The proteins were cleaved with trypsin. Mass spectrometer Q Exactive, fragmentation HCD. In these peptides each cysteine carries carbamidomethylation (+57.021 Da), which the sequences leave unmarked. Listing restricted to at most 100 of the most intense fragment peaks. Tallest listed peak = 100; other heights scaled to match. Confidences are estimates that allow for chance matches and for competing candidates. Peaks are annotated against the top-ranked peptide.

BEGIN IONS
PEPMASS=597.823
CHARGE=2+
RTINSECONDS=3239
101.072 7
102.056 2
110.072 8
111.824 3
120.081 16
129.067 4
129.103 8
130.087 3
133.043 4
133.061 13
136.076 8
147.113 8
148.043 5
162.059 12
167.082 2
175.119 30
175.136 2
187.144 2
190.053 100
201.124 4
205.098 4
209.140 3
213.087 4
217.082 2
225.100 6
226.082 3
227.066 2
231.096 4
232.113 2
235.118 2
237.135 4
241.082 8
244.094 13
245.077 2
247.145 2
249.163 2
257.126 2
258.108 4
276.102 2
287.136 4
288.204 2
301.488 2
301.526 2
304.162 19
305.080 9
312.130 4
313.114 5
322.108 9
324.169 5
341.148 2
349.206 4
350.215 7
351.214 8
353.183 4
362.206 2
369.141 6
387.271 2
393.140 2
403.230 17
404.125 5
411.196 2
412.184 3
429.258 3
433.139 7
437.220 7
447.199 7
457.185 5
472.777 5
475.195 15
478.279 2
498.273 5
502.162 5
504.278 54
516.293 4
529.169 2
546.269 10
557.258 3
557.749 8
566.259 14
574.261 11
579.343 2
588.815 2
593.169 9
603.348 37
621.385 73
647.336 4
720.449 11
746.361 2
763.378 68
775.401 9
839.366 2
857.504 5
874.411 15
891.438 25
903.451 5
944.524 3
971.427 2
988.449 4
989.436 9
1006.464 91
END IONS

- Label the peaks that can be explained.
  immonium H 110.072
immonium Y 136.076
y(1) 175.119
y(2) 288.204
y(3) 387.271
y(7)^2 429.258
a(4) 447.199
b(4)-H2O 457.185
y(8)^2 472.777
b(4) 475.195
y(9)^2 516.293
a(5) 546.269
b(5) 574.261
prec-H2O^2 588.815
y(5) 621.385
y(6) 720.449
y(7) 857.504

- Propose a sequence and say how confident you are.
  YSSHVPHVLR
Match probability: 99%

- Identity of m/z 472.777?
  The identity of the m/z 472.777 peak is y(8)^2: the last 8 residues (SHVPHVLR), charge 2+.

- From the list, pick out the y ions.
  y1, y2, y3, y5, y6, y7, y8 and y9.